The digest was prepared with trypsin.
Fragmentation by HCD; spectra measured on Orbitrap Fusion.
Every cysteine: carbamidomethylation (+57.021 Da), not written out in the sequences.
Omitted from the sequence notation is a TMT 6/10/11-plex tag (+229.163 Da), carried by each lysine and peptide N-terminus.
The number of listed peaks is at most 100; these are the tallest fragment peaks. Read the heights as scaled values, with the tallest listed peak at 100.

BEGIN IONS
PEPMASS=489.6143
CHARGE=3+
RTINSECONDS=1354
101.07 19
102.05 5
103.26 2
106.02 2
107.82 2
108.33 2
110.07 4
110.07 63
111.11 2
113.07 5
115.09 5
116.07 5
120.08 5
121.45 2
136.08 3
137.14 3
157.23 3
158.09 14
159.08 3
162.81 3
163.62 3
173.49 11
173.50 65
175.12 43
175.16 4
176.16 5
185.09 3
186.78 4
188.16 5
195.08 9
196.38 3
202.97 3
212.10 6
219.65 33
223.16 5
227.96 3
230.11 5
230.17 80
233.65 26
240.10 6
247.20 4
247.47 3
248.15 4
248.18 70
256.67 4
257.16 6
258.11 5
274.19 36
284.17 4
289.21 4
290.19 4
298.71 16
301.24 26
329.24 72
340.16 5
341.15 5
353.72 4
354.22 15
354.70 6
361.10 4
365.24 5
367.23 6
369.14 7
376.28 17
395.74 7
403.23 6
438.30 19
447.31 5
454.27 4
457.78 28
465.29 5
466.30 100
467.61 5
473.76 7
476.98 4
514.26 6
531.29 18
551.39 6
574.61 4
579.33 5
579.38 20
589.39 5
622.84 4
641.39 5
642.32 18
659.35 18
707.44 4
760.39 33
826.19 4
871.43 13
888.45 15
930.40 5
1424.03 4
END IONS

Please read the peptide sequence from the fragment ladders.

The precursor is at m/z 489.6143, its charge is 3+, and its neutral mass is 1465.821 Da.

The y-ion series, read from the C-terminus, with a start of 19.018 (water plus a proton):
y1 175.12: +156.10 = R
y2 274.19: +99.07 = V
y3 403.23: +129.04 = E
y4 531.29: +128.06 = Q
y5 659.35: +128.06 = Q
y6 760.39: +101.04 = T
y7 888.45: +128.06 = Q
From: last y ion; to: whole peptide (MH+); difference: 578.38 = a gap, not read here

b series, read from the N-terminus, beginning at a proton (1.007):
b1 329.24: +328.23 = V with the terminal +229.16
b2 466.30: +137.06 = H
b3 579.38: +113.08 = L/I
b4 707.44: +128.06 = Q

Match = VHLQTQQEVR, mass (calc.) = 1465.820 Da. Caveat: nothing in these steps tells L from I.

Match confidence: confident, 99%
Matched peaks: 175.12 y1 | 274.19 y2 | 403.23 y3 | 531.29 y4 | 659.35 y5 | 760.39 y6 | 888.45 y7 | 329.24 b1 | 466.30 b2 | 233.65 b2^2+ | 579.38 b3 | 290.19 b3^2+ | 707.44 b4 | 354.22 b4^2+ | 158.09 y1-17 | 257.16 y2-17 | 514.26 y4-17 | 642.32 y5-17 | 871.43 y7-17 | 395.74 b5-18^2+ | 301.24 a1 | 438.30 a2 | 551.39 a3 | 212.10 internal QT-18 | 230.11 internal QT | 240.10 internal QE-18 | 258.11 internal QE | 101.07 imm(Q) | 102.05 imm(E) | 110.07 imm(H) | 230.17 tag ion